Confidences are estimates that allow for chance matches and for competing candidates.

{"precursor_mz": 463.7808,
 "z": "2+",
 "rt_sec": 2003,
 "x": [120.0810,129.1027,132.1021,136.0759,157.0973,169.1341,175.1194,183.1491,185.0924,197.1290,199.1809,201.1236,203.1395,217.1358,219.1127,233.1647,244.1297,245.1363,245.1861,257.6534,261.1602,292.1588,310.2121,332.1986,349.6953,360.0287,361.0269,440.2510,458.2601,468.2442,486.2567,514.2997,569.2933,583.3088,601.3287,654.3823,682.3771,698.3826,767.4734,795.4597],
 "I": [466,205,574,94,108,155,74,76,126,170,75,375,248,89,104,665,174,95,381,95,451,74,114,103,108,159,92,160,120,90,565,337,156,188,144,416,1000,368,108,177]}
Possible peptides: {"KDEIPVLL": "confident, 98%"}
PTMs: none
Molecular formula: C43H75N9O13
Theoretical neutral mass: 925.5484 Da
Explained intensity: 42%
Bonds covered: 5 of 7
Protein match: Elongation factor 2 (EFT1, P32324)
Position in protein: 293-300
Taxon: Saccharomyces cerevisiae
Measured neutral mass: 925.547 Da
Peak labels: 132.10 = y1, 244.13 = b2, 245.19 = y2, 292.16 = b5^2, 310.21 = internal IPV, 458.26 = a4, 468.24 = b4-H2O, 486.26 = b4, 583.31 = b5, 654.38 = a6, 682.38 = b6, 795.46 = b7

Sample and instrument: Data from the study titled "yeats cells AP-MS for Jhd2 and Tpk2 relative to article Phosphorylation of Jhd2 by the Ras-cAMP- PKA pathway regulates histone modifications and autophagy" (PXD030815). The sample was obtained from Saccharomyces cerevisiae. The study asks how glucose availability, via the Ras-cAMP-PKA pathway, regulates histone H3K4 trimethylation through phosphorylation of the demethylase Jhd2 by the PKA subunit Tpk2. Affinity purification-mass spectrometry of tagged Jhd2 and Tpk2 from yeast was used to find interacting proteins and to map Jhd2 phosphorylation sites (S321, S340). The sample: material: affinity-purified protein complexes from cell lysate; medium: YPD rich medium; time: grown to OD600 1.0; extract: anti-FLAG or IgG bead affinity purification, on-bead trypsin digest. The enzyme used for digestion was trypsin. Instrument and fragmentation method: Q Exactive HF, HCD.